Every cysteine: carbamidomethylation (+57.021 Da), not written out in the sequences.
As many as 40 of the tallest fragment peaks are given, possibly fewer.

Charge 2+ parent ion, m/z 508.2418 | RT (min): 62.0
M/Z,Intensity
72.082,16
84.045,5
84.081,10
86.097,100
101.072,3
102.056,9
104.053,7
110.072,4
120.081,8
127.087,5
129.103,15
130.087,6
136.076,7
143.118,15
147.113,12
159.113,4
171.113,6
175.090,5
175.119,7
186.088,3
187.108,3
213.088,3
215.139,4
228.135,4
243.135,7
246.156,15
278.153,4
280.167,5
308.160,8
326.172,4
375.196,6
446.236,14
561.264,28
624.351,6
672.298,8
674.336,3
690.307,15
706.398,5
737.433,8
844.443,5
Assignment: [Gln->pyro-Glu]-QTLEDAEAR - secure, 99%
Mods: cyclisation to pyroglutamate on the N-terminus; Formula: C41H66N12O18; Precursor error: +7.1 ppm; Explained intensity: 58%; Cleavages seen: 7 of 8; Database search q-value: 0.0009; Residues whose order the peaks leave open: Q1-T2
Interpreted peaks: 84.045 = a1, 86.097 = immonium L/I, 101.072 = immonium Q, 102.056 = immonium E, 175.119 = y1, 213.088 = b2, 215.139 = internal-TL, 243.135 = internal-LE, 246.156 = y2, 308.160 = b3-H2O, 326.172 = b3, 375.196 = y3, 446.236 = y4, 561.264 = y5, 672.298 = y6-H2O, 690.307 = y6

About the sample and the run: Sample species: Nematostella vectensis. Proteins were cut into peptides with trypsin. Instrument = Q Exactive; fragmentation = HCD.